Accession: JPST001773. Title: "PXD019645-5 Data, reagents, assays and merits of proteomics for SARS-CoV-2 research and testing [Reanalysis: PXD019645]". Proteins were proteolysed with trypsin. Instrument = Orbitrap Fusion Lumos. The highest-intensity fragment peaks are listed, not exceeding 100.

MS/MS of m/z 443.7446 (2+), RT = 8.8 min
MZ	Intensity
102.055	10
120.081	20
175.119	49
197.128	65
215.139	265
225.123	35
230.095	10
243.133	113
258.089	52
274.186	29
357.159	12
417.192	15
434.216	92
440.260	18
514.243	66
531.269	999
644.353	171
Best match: ELLPC[Carbamidomethyl]VR
Conf.: 0.99
Modified residues: carbamidomethylation on C5; Chemical formula: C38H67N11O11S; Mass error: +0.5 ppm; Intensity explained: 95%; Bonds covered: 5 of 6; Observed mass: 885.475 Da; Order not fixed by the main ion series: E1-L2
Peaks accounted for: 102.06 -> a1, 175.12 -> y1, 215.14 -> a2, 225.12 -> b2-H2O, 230.10 -> int PC[Carbamidomethyl]-CO, 243.13 -> b2, 258.09 -> int PC[Carbamidomethyl], 274.19 -> y2, 357.16 -> int PC[Carbamidomethyl]V, 417.19 -> y3-NH3, 434.22 -> y3, 514.24 -> y4-NH3, 531.27 -> y4, 644.35 -> y5